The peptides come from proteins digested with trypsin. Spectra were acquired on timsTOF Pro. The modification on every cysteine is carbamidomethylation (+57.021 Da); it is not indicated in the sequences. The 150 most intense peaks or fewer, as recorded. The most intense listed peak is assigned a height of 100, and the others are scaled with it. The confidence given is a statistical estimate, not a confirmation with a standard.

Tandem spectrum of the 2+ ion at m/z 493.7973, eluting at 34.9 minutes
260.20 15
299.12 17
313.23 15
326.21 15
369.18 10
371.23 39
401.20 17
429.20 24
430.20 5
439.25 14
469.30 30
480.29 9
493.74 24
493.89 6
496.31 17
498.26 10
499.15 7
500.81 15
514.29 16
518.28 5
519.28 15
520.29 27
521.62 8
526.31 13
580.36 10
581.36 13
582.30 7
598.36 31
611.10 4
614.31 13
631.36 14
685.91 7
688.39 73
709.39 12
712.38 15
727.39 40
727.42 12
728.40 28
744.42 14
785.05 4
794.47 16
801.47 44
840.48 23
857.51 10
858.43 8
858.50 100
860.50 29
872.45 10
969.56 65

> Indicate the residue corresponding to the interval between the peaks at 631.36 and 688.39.
Peak-to-peak difference 57.03; matches glycine (G), residue mass 57.02.

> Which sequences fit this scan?
KGLGIEELK 0.99

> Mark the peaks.
y2 = 260.20, y3-18 = 371.23, internal GIEE = 429.20, internal GIEE isotope = 430.20, y4 = 518.28, b6 = 598.36, y5 = 631.36, y6 = 688.39, b7-18 = 709.39, b7 = 727.39, b7 isotope = 728.40, y7 = 801.47, b8 = 840.48, y8 = 858.50

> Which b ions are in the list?
b6, b7 and b8.